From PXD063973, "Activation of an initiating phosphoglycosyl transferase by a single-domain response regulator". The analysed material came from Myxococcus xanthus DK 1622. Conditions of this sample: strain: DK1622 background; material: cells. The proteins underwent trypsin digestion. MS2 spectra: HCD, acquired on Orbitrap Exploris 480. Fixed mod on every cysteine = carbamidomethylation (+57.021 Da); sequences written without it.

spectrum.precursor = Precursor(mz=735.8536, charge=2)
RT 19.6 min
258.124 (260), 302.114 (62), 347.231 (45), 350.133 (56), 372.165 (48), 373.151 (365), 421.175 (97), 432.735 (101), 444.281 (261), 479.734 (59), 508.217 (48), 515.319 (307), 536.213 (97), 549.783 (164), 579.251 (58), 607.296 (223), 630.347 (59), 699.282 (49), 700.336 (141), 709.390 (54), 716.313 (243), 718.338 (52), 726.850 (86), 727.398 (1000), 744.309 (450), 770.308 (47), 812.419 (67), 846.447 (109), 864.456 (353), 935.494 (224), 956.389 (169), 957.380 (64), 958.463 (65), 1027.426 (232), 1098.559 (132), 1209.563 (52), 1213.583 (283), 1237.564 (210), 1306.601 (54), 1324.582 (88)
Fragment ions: b2 (258.124), internal-WD (302.114), y3 (347.231), internal-DYA (350.133), internal-YAH (372.165), b3 (373.151), y8++ (432.735), y4 (444.281), a4 (508.217), y5 (515.319), b4 (536.213), y10++ (549.783), y11++ (607.296), y6 (630.347), y12++ (700.336), y7-H2O (709.390), a6 (716.313), p-H2O++ (726.850), y7 (727.398), b6 (744.309), y8-H2O (846.447), y8 (864.456), y9 (935.494), b8 (956.389), b9 (1027.426), y10 (1098.559), a11 (1209.563), y11 (1213.583), b11 (1237.564)
Proposed sequence: AWDYAHPDAPLSK
Match confidence: 99%
Calculated monoisotopic mass: 1469.6939 Da
Explained intensity: 89%
Bonds covered: 11 of 12
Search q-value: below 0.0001
Order taken from the database: S12-K13